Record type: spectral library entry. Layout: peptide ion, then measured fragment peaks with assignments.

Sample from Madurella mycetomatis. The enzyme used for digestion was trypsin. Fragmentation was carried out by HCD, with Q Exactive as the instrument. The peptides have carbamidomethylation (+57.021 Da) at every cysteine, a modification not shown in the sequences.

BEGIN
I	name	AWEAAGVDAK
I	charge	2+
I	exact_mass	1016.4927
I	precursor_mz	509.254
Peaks
  141.066[3]
  147.076[3]
  147.113[19] (y1)
  155.082[4]
  157.097[7] (int GV)
  158.083[8]
  159.092[34] (W immonium)
  159.112[10]
  169.076[11]
  170.060[22]
  173.092[6] (int EA-CO)
  175.119[13]
  183.076[3] (int EA-H2O)
  183.113[3]
  185.107[8]
  187.087[100]
  187.106[5] (int VD-CO)
  193.097[5]
  200.103[7] (int AAG)
  200.139[8] (y2-H2O)
  201.088[7] (int EA)
  213.103[8]
  215.102[6] (int VD)
  216.102[7]
  218.150[49] (y2)
  226.119[6]
  228.134[5] (int AGV)
  230.129[65] (a2)
  254.113[13] (int EAA-H2O)
  258.124[46] (b2)
  271.176[7]
  272.124[24] (int EAA)
  272.170[10]
  297.156[4]
  299.103[6]
  299.173[4] (int AAGV)
  302.134[7]
  311.135[10]
  315.130[5]
  315.167[8] (y3-H2O)
  316.128[4] (int WE)
  321.156[5]
  329.146[6] (int EAAG)
  333.177[42] (y3)
  343.161[22] (int AGVD)
  369.179[3]
  378.179[5]
  382.208[8]
  387.165[7] (b3)
  400.221[6]
  410.202[4]
  414.195[9]
  428.217[3]
  432.247[5] (y4)
  489.266[27] (y5)
  491.265[6]
  525.231[4]
  543.243[3]
  560.304[25] (y6)
  618.302[13]
  631.341[32] (y7)
  742.371[13] (y8-H2O)
  760.383[28] (y8)
  832.403[4]
END
Posterior probability: 0.99